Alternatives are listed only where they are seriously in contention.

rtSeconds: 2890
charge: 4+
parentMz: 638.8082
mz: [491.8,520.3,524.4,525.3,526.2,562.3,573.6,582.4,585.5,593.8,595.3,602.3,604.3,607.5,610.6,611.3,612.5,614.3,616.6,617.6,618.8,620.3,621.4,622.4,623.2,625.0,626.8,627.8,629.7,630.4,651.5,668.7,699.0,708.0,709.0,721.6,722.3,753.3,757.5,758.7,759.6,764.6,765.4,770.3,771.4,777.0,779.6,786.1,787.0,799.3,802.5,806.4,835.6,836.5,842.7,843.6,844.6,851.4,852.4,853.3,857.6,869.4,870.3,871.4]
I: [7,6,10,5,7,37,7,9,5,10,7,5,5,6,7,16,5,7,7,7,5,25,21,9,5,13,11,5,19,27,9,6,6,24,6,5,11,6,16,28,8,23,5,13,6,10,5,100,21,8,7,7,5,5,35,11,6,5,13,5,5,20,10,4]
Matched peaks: 526.2 -> y4 | 651.5 -> y11++ | 708.0 -> y12++ | 757.5 -> y13++ | 786.1 -> y14++ | 842.7 -> y15++ | 562.3 -> y15+++ | 764.6 -> y20+++ | 770.3 -> b6 | 869.4 -> b7 | 852.4 -> b7-NH3 | 771.4 -> b6 isotope | 853.3 -> b7-NH3 isotope | 870.3 -> b7 isotope
Likeliest peptide: FNQC(cam)YGVLGVLDHLHGTDTMFK (confidence 99%)
Formula: C114H170N30O33S2
Monoisotopic mass: 2551.1988 Da
Error: +1.9 ppm
Matched intensity: 41%
Bonds covered: 8 of 21
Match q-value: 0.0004

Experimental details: Sample conditions: run type: standard; material: synthetic tryptic peptide pool. For these measurements the instrument was Orbitrap Fusion ETD and fragmentation was done by CID. Fragment tolerance: 0.5 m/z. Origin: chemical peptide synthesis.